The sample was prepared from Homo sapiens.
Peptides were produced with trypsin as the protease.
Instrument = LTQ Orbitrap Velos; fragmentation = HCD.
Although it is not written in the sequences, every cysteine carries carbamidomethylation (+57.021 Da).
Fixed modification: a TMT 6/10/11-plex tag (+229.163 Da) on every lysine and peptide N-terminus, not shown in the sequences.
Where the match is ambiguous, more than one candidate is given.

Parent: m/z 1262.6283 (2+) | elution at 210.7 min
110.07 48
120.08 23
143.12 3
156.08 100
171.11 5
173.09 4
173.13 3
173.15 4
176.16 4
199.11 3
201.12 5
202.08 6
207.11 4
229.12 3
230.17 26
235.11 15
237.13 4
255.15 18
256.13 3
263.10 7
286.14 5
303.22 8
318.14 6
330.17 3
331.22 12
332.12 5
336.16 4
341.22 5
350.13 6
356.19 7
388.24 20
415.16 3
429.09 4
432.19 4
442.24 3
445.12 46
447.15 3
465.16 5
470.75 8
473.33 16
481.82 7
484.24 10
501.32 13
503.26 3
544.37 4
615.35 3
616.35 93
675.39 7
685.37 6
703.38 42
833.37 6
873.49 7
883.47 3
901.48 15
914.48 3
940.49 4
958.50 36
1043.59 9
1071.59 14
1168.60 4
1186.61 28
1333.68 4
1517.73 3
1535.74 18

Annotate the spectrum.
- y1 +H, 156.08
- y2 +V, 255.15
- y3 +T, 356.19
- y4 +F, 503.26
- b1 +T, 331.22
- b2 +G, 388.24
- b3 +L, 501.32
- b4 +D, 616.35
- b5 +S, 703.38
- b7 +PT, 901.48
- b8 +G, 958.50
- b9 +I, 1071.59
- b10 +D, 1186.61
- b11 +F, 1333.68
- b13 +SD, 1535.74
- y2-H2O, 237.13
- b5-H2O, 685.37
- b7-H2O, 883.47
- b8-H2O, 940.49
- b10-H2O, 1168.60
- b13-H2O, 1517.73
- a1, 303.22
- a3, 473.33
- a5, 675.39
- a7, 873.49
- a9, 1043.59
- GL-CO internal, 143.12
- GL internal, 171.11
- TA internal, 173.09
- TV-CO internal, 173.13
- PT internal, 199.11
- TV internal, 201.12
- NS internal, 202.08
- FS-CO internal, 207.11
- LD internal, 229.12
- FS internal, 235.11
- PTG internal, 256.13
- DF internal, 263.10
- GLD internal, 286.14
- SFT-H2O internal, 318.14
- DIT internal, 330.17
- DFS-H2O internal, 332.12
- SFT internal, 336.16
- DFS internal, 350.13
- DFSD internal, 465.16
- PTGID internal, 484.24
- imm. H, 110.07
- imm. F, 120.08
- cleaved tag, 230.17

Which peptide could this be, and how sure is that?
TGLDSPTGIDFSDITANSFTVH - secure, 99%